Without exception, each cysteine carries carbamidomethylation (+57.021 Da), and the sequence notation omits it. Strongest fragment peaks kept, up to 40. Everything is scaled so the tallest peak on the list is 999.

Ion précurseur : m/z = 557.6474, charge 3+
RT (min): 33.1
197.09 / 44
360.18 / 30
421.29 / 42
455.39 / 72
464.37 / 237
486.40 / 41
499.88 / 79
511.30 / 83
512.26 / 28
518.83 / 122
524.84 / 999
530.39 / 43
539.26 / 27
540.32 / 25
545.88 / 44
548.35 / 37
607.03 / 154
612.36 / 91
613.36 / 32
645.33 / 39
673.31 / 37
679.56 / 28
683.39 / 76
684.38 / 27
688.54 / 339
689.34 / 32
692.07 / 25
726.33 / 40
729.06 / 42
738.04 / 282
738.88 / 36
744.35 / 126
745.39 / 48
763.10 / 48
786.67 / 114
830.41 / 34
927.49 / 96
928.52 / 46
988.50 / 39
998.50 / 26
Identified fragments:
y5 511.30
y6 612.36
y7 683.39
y8 830.41
y9 927.49
y9^2 464.37
y10 998.50
y10^2 499.88
y12^2 607.03
y13^2 688.54
y14^2 738.04
y15^2 786.67
y15^3 524.84
b2 197.09
b6 673.31
b7 744.35
b8^2 421.29
b9 988.50
b10^2 530.39
b15^2 763.10
y15-H2O^3 518.83
b7-H2O 726.33
y5 M+1 512.26
y6 M+1 613.36
y7 M+1 684.38
b7 M+1 745.39
y9 M+1 928.52
First choice: VPVYTIAPFATGGLHK (0.99)
Modified residues: none | Molecular formula: C80H123N19O20 | Calculated monoisotopic mass: 1669.9192 Da | Mass error: +0.7 ppm | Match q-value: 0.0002 | From protein: NADH-quinone oxidoreductase subunit G (nuoG, P9WIV9) | Location: 422-437 | Residues the ladder does not order: T5-I6, G12-H15

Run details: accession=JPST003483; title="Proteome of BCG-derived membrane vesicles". The sample under study is from Mycobacterium tuberculosis variant bovis BCG. Experimental condition: strain: BCG; material: membrane vesicles; extract: SDS-PAGE in-gel tryptic digest. Protein digestion was performed with trypsin. Instrument: LTQ Orbitrap Velos Pro. Fragment masses are of low resolution, good to about 0.5 m/z.